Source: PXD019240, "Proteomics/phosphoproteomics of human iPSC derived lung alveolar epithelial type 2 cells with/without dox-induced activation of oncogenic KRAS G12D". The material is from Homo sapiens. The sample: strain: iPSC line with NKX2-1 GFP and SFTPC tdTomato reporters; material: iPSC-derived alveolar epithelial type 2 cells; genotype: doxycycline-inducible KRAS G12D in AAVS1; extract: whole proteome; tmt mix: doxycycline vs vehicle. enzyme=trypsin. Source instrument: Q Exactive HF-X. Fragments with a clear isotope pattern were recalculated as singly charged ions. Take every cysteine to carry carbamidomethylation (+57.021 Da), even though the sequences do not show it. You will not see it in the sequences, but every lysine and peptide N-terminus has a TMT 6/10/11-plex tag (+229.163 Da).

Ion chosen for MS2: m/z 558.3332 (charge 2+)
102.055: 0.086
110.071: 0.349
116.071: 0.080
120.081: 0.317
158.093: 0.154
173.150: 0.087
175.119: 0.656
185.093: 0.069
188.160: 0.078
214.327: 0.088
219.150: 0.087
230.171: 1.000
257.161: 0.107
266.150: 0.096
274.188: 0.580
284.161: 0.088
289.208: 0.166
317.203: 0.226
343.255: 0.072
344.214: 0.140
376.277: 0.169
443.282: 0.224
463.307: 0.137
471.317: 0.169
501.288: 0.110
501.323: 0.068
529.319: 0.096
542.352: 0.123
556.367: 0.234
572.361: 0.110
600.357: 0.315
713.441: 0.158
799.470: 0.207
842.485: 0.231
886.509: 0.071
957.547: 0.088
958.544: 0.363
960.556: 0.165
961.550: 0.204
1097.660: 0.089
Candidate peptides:
1) SPSVLEVR: 0.99
Mods: only the fixed ones
Chemical formula: C46[13C]4H87N12[15N]O15
Theoretical neutral mass: 1114.6549 Da
Mass error: -2.7 ppm
Explained intensity: 55%
Cleavages seen: 6 of 7
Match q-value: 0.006
Protein match: Rab-3A-interacting protein (RAB3IP, Q96QF0)
Residues: 163-170
Organism: Homo sapiens
Observed mass: 1114.652 Da
Order taken from the database: P2-S3
Peaks accounted for: 102.06 Imm-E | 158.09 y1-NH3 | 175.12 y1 | 230.17 whole tag | 257.16 y2-NH3 | 266.15 int(PSV-H2O) | 274.19 y2 | 284.16 int(PSV) | 289.21 a1 | 317.20 b1 | 501.29 b3 | 572.36 a4 | 600.36 b4 | 713.44 b5 | 799.47 y7 | 842.49 b6